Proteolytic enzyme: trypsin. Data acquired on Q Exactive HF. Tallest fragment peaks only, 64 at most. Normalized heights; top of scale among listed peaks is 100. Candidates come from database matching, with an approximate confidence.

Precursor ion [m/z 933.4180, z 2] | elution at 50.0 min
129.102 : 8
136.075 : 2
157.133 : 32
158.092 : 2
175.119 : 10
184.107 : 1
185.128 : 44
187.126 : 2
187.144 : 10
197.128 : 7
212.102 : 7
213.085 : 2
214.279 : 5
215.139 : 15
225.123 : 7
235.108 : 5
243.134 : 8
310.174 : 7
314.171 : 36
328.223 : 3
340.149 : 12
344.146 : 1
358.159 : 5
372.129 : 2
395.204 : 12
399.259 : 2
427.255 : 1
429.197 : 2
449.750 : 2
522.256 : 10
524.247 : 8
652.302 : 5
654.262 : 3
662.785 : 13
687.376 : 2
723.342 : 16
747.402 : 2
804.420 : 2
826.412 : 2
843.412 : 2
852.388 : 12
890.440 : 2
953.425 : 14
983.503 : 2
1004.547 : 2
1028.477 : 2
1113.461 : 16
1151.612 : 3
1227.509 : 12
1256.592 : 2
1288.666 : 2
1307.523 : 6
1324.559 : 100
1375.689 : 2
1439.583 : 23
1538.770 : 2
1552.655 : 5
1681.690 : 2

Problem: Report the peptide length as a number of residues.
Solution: Peptide length = 16 residues.

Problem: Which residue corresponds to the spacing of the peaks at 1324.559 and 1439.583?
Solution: The separation is 115.024, consistent with aspartate (D) at residue mass 115.027.

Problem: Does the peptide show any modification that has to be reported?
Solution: Yes. Mods: carbamidomethylation on C8.

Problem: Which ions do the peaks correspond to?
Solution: immonium Y = 136.075, a2+ = 157.133, y1-NH3+ = 158.092, y1+ = 175.119, internal-PN-CO = 184.107, b2+ = 185.128, internal-PN = 212.102, internal-DP = 213.085, internal-LE-CO = 215.139, internal-LE-H2O = 225.123, internal-LE = 243.134, b3+ = 314.171, internal-EID-H2O = 340.149, internal-EID = 358.159, y3+ = 395.204, a4+ = 399.259, b4+ = 427.255, y4+ = 524.247, y5+ = 652.302, y11-NH3++ = 654.262, y11++ = 662.785, y6+ = 723.342, y7+ = 852.388, y8+ = 953.425, y9+ = 1113.461, y10+ = 1227.509, y11-NH3+ = 1307.523, y11+ = 1324.559, y12+ = 1439.583, y13+ = 1552.655

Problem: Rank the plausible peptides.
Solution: ALEIDPNC[+57.0215]TEAQEGYR 0.99

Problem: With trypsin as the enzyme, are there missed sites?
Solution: None were missed.

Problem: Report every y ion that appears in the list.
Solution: y1, y3, y4, y5, y6, y7, y8, y9, y10, y11, y12 and y13.

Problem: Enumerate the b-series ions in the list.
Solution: b2, b3 and b4.